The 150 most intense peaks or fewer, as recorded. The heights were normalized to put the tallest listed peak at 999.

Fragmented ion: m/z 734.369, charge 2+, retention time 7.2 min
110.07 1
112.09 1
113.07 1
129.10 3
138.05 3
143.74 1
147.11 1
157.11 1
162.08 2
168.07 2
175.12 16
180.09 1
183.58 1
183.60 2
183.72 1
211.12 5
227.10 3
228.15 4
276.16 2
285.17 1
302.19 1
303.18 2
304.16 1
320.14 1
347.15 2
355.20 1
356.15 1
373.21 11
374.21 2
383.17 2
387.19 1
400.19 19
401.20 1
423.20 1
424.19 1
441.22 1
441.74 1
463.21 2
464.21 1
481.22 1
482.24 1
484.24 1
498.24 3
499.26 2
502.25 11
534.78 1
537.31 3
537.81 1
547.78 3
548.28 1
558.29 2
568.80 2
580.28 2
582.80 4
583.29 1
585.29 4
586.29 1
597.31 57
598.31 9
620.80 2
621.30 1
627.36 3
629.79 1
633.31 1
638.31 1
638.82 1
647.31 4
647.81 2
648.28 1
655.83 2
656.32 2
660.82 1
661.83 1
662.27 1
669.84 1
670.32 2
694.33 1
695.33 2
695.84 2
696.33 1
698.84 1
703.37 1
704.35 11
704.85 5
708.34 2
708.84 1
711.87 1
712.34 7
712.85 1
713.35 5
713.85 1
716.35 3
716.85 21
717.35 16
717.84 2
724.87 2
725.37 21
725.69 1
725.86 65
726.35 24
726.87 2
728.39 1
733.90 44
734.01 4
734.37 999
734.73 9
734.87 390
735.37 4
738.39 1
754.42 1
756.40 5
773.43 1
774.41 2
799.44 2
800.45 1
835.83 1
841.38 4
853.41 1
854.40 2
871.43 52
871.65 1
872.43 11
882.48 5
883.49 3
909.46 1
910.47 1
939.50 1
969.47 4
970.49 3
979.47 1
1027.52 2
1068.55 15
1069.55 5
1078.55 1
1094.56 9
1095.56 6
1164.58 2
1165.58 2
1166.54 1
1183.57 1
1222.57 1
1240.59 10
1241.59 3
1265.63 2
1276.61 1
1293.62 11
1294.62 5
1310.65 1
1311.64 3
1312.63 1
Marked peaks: imm. H (110.07), imm. R-NH3 (112.09), y1-H2O (157.11), y1 (175.12), b2-NH3 (211.12), b2 (228.15), b3 (285.17), y2 (304.16), b4-NH3 (383.17), b4 (400.19), b4 iso1 (401.20), y3-NH3 (424.19), y3 (441.22), y4-NH3 (481.22), b5-NH3 (482.24), y4 (498.24), b5 (499.26), y9++ (534.78), y5-NH3 (580.28), b11++ (582.80), y5 (597.31), y5 iso1 (598.31), y11++ (620.80), y11++ iso1 (621.30), b6 (627.36), b12-H2O++ (638.31), b12++ (647.31), b12++ iso1 (647.81), y6-H2O (694.33), y12++ (698.84), y6 (712.34), p-H2O++ (725.37), p-NH3++ (725.86), p-NH3++ iso1 (726.35), p++ (734.37), p++ iso1 (734.87), p++ iso2 (735.37), b7-H2O (738.39), b7 (756.40), y7 (841.38), b8-H2O (853.41), b8-NH3 (854.40), b8 (871.43), b8 iso1 (872.43), y8 (969.47), b9 (970.49), b10 (1027.52), y9 (1068.55), y9 iso1 (1069.55), b11 (1164.58), b11 iso1 (1165.58), y10-NH3 (1166.54), y10 (1183.57), y11 (1240.59), y11 iso1 (1241.59), a12 (1265.63), b12 (1293.62), b12 iso1 (1294.62)
Proposed peptides: {"ARGDVKEDVGHER": 0.99}
Modified residues: none
Elemental formula: C59H98N22O22
Intensity explained: 87%
Bond coverage: 12 of 12
Species: Akkermansia muciniphila
Observed mass: 1466.723 Da

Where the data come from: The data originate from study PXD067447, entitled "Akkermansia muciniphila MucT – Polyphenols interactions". The sample material stems from Akkermansia muciniphila ATCC BAA-835. Recorded for this sample: strain: MucT (ATCC BAA-835); material: cells; medium: basal medium; treatment: vehicle control; time: 12 h. The proteins were cleaved with trypsin. Run on Orbitrap Exploris 480, fragmented with HCD.